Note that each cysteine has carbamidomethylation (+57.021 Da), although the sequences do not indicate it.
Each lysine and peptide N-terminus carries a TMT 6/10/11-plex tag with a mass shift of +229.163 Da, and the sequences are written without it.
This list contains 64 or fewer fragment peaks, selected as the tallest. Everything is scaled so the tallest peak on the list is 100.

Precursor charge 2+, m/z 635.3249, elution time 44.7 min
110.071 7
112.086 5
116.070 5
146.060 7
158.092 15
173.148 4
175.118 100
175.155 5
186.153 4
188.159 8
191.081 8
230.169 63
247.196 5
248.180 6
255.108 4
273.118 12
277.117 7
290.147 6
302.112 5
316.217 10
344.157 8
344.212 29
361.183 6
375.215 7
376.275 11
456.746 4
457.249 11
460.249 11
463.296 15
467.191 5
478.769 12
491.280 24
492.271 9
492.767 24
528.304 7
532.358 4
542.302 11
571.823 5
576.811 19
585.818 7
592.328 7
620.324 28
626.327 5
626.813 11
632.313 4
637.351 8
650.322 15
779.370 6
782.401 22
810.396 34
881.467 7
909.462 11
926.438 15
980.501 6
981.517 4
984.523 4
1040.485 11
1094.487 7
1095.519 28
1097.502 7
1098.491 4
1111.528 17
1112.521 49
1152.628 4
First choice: NFEW(kyn)VADR 90%
Molecular formula: C54[13C]4H85N14[15N]O17 | Monoisotopic mass: 1268.6352 Da | Matched intensity: 60% | Bonds covered: 7 of 7 | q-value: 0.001 | Taxon: Mus musculus | Stretches of unproven order: none
Peaks accounted for:
110.071 7 ?
112.086 5 immonium R-NH3
116.070 5 ?
146.060 7 ?
158.092 15 y_1-NH3
173.148 4 ?
175.118 100 y_1
175.155 5 ?
186.153 4 ?
188.159 8 ?
191.081 8 ?
230.169 63 tag ion
247.196 5 ?
248.180 6 ?
255.108 4 ?
273.118 12 y_2-NH3
277.117 7 internal FE
290.147 6 y_2
302.112 5 ?
316.217 10 a_1
344.157 8 y_3-NH3
344.212 29 b_1
361.183 6 y_3
375.215 7 ?
376.275 11 ?
456.746 4 ?
457.249 11 ?
460.249 11 y_4
463.296 15 ?
467.191 5 internal FEW(kyn)
478.769 12 ?
491.280 24 b_2
492.271 9 ?
492.767 24 ?
528.304 7 ?
532.358 4 ?
542.302 11 ?
571.823 5 ?
576.811 19 ?
585.818 7 ?
592.328 7 a_3
620.324 28 b_3
626.327 5 p-H2O^2
626.813 11 p-NH3^2
632.313 4 y_5-H2O
637.351 8 ?
650.322 15 y_5
779.370 6 y_6
782.401 22 a_4
810.396 34 b_4
881.467 7 a_5
909.462 11 b_5
926.438 15 y_7
980.501 6 b_6
981.517 4 ?
984.523 4 ?
1040.485 11 ?
1094.487 7 ?
1095.519 28 b_7
1097.502 7 ?
1098.491 4 ?
1111.528 17 ?
1112.521 49 ?
1152.628 4 ?

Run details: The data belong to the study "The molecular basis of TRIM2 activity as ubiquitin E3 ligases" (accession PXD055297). Species listed for the study: Homo sapiens and Mus musculus. Conditions of this sample: method: TMT isobaric labelling, high pH reversed-phase fractionation, nanoLC-MS/MS DDA; fraction: fraction 11. The digesting enzyme was trypsin. The experiment used HCD for fragmentation.